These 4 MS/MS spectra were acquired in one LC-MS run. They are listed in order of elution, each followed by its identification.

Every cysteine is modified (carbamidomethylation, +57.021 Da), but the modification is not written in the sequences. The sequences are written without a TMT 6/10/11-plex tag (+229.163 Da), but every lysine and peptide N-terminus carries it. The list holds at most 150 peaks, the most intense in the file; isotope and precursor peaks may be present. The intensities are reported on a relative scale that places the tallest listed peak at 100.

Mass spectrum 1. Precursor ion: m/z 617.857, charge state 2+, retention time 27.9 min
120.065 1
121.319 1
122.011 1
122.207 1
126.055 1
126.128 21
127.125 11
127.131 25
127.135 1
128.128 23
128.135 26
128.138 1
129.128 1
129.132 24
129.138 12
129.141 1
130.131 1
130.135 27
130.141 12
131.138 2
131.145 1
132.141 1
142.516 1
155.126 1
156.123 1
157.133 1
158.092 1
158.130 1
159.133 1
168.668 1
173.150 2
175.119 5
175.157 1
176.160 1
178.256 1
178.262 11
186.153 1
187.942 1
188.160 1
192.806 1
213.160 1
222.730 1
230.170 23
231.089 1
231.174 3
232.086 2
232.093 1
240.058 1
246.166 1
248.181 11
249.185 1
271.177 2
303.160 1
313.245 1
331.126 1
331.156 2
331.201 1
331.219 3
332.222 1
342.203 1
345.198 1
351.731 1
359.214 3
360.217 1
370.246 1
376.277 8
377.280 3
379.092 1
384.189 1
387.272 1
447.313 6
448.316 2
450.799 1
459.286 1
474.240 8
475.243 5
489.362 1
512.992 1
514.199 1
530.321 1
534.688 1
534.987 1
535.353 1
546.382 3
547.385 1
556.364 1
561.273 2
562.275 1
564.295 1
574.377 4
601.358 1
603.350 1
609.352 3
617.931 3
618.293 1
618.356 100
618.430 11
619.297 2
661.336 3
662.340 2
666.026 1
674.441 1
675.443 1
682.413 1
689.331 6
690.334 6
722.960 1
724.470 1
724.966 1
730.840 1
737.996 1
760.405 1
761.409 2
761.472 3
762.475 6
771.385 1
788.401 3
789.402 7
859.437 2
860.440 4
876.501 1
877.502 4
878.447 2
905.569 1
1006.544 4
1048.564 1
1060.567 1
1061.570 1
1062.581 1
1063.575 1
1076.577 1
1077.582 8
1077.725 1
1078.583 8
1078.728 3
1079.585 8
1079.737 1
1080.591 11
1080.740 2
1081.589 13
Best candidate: EDSGAVAK - 95%
PTMs: only the fixed ones; Backbone bonds with an ion: 6 of 7; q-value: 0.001
Labelled peaks:
- 130.14: reporter ion
- 128.14: reporter ion
- 127.13: reporter ion
- 129.13: reporter ion
- 128.13: reporter ion
- 230.17: cleaved tag
- 126.13: reporter ion
- 129.14: reporter ion
- 130.14: reporter ion
- 127.13: reporter ion
- 474.24: b_2
- 376.28: y_1
- 689.33: b_5
- 447.31: y_2
- 475.24: b_2 isotope
- 359.21: b_1
- 546.38: y_3
- 231.17: cleaved tag isotope
- 761.47: y_6
- 661.34: a_5
- 377.28: y_1 isotope
- 331.22: a_1
- 788.40: b_6
- 448.32: y_2 isotope
- 662.34: a_5 isotope
- 859.44: b_7
- 561.27: b_3
- 131.14: reporter ion
- 547.39: y_3 isotope
- 674.44: y_5
- 360.22: b_1 isotope
- 332.22: a_1 isotope
- 562.28: b_3 isotope
- 131.15: reporter ion
- 876.50: y_7
- 331.13: int DSGA
- 129.13: reporter ion
- 127.14: reporter ion
- 760.41: a_6
- 128.14: reporter ion
- 132.14: reporter ion isotope
- 130.13: reporter ion
- 129.14: reporter ion

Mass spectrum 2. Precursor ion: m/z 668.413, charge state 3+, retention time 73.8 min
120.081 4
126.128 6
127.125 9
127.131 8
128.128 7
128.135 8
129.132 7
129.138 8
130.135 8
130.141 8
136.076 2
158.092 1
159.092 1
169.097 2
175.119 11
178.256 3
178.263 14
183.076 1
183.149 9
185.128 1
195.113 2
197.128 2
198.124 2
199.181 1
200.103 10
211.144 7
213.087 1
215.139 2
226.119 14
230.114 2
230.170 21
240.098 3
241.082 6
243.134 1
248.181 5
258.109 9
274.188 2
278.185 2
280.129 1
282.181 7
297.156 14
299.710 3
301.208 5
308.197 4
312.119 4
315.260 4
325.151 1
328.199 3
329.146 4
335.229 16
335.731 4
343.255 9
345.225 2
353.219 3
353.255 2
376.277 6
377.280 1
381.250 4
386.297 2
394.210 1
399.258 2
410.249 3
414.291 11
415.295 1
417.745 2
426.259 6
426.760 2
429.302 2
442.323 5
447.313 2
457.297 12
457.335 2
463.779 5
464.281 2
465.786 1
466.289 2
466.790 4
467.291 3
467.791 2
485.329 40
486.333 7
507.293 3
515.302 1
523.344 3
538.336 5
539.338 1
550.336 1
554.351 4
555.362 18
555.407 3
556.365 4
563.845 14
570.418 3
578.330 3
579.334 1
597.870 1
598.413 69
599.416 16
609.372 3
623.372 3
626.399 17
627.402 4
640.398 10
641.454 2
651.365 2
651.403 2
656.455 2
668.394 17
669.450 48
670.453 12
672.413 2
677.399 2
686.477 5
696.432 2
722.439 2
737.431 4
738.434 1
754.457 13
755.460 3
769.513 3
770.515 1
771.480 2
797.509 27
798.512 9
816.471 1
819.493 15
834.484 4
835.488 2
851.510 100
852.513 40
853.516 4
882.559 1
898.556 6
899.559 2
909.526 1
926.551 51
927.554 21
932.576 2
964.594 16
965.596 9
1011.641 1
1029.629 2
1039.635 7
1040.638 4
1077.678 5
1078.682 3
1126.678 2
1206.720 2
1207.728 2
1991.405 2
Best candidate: ALALAQEILPQAPIAVR - 99%
PTMs: only the fixed ones; Backbone bonds with an ion: 14 of 16; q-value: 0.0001
Labelled peaks:
- 851.51: y_8
- 598.41: b_4
- 926.55: b_7
- 852.51: y_8 isotope
- 485.33: b_3
- 797.51: b_6
- 230.17: cleaved tag
- 927.55: b_7 isotope
- 555.36: y_5
- 626.40: y_6
- 964.59: y_9
- 599.42: b_4 isotope
- 226.12: int PQ
- 297.16: int PQA
- 754.46: y_7
- 175.12: y_1
- 414.29: b_2
- 200.10: int AQ
- 127.13: reporter ion
- 258.11: int QE
- 183.15: int LP-CO
- 965.60: y_9 isotope
- 798.51: b_6 isotope
- 127.13: reporter ion
- 128.14: reporter ion
- 129.14: reporter ion
- 130.14: reporter ion
- 130.14: reporter ion
- 1039.64: b_8
- 128.13: reporter ion
- 211.14: int LP
- 282.18: int API
- 129.13: reporter ion
- 486.33: b_3 isotope
- 898.56: a_7
- 126.13: reporter ion
- 426.26: y_8++
- 301.21: b_1
- 538.34: y_5-NH3
- 1077.68: y_10
- 627.40: y_6 isotope
- 737.43: y_7-NH3
- 853.52: y_8 2nd isotope
- 1040.64: b_8 isotope
- 329.15: int AQE
- 381.25: int PIAV
- 556.37: y_5 isotope
- 834.48: y_8-NH3
- 769.51: a_6
- 755.46: y_7 isotope
- 570.42: a_4
- 1078.68: y_10 isotope
- 240.10: int QE-H2O
- 578.33: int PQAPIA
- 353.22: int APIA
- 609.37: y_6-NH3
- 328.20: y_3-NH3
- 507.29: int PQAPI
- 198.12: int PQ-CO
- 1206.72: y_11
- 230.11: int QE-CO
- 345.23: y_3
- 215.14: int EI-CO
- 417.75: y_8-NH3++
- 835.49: y_8-NH3 isotope
- 426.76: y_8++ isotope
- 169.10: int AP
- 274.19: y_2
- 899.56: a_7 isotope
- 457.34: a_3
- 386.30: a_2
- 278.19: y_5++
- 1207.73: y_11 isotope
- 738.43: y_7-NH3 isotope
- 243.13: int EI
- 909.53: b_7-NH3
- 394.21: int PQAP
- 158.09: y_1-NH3
- 770.52: a_6 isotope
- 415.30: b_2 isotope
- 185.13: int LA
- 579.33: int PQAPIA isotope
- 539.34: y_5-NH3 isotope
- 1011.64: a_8

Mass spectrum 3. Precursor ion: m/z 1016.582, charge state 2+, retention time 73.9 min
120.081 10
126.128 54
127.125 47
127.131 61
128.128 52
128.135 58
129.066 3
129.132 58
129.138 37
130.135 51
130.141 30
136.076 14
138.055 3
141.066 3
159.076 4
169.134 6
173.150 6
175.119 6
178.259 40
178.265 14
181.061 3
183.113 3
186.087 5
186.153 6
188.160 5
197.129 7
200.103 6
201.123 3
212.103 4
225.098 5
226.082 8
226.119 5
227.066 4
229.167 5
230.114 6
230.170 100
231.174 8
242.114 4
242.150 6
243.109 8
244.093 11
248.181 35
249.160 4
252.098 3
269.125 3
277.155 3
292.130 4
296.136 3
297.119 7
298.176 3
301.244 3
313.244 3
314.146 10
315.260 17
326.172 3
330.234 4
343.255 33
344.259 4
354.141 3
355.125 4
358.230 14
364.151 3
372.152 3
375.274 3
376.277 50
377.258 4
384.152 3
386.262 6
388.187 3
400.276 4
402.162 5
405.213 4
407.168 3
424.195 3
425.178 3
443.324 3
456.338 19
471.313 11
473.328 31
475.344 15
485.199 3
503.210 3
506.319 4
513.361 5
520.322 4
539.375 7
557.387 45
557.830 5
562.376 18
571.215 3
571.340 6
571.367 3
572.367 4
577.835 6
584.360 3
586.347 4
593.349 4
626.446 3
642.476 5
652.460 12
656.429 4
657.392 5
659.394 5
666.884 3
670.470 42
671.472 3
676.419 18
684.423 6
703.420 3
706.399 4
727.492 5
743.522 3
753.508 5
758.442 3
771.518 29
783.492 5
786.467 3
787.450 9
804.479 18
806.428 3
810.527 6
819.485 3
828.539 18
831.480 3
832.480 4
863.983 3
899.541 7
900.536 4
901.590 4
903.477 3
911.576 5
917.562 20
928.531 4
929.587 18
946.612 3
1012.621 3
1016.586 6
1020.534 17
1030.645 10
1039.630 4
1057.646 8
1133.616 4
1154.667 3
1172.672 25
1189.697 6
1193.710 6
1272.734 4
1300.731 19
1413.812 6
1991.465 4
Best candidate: QLWTFDLPVTEPK - 90%
PTMs: only the fixed ones; Backbone bonds with an ion: 9 of 12; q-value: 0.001
Labelled peaks:
- 230.17: cleaved tag
- 127.13: reporter ion
- 129.13: reporter ion
- 128.14: reporter ion
- 126.13: reporter ion
- 128.13: reporter ion
- 130.14: reporter ion
- 376.28: y_1
- 127.13: reporter ion
- 129.14: reporter ion
- 473.33: y_2
- 130.14: reporter ion
- 1020.53: b_6
- 358.23: b_1
- 471.31: b_2
- 120.08: imm F
- 231.17: cleaved tag isotope
- 899.54: y_6
- 1016.59: prec++
- 657.39: b_3
- 330.23: a_1
- 1133.62: b_7
- 703.42: y_4
- 1012.62: y_7
- 584.36: y_3-H2O
- 758.44: b_4

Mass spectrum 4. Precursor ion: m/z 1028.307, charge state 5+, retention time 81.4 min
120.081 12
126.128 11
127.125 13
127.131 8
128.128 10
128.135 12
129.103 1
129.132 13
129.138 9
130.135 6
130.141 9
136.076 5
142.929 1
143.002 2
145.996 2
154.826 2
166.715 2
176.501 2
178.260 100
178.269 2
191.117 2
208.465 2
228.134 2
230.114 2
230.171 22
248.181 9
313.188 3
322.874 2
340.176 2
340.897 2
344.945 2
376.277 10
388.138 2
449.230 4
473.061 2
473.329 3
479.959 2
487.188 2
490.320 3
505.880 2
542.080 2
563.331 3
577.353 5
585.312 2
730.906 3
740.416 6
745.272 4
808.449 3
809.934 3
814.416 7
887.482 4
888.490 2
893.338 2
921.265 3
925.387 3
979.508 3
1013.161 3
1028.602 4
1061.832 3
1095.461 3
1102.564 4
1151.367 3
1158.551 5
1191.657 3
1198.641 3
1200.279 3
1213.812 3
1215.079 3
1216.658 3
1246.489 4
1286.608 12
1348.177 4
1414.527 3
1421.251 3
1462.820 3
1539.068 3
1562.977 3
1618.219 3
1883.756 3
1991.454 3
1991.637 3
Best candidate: PEETQTQDQPMEEEEVETFAFQAEIAQLMSLIINTFYSNK - 90%
PTMs: only the fixed ones; Backbone bonds with an ion: 9 of 39; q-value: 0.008
Labelled peaks:
- 230.17: cleaved tag
- 127.13: reporter ion
- 129.13: reporter ion
- 120.08: imm F
- 1286.61: b_9
- 128.14: reporter ion
- 126.13: reporter ion
- 128.13: reporter ion
- 376.28: y_1
- 130.14: reporter ion
- 129.14: reporter ion
- 127.13: reporter ion
- 814.42: b_5
- 740.42: y_4
- 130.14: reporter ion
- 1158.55: b_8
- 136.08: imm Y
- 577.35: y_3
- 887.48: y_5
- 745.27: int PMEEEE
- 490.32: y_2
- 1198.64: y_8-NH3
- 313.19: int IAQ
- 888.49: y_5 isotope
- 585.31: b_3
- 487.19: int PMEE
- 388.14: int EEE

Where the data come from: The origin of the sample is Cricetulus griseus. Recorded for this sample: tmt channels: CHO-K1-IgG cells, CHL-YN-IgG cells, lung tissue (triplicates); fraction: 24. The digestion used trypsin. How were the spectra acquired? On Orbitrap Fusion Lumos, using HCD.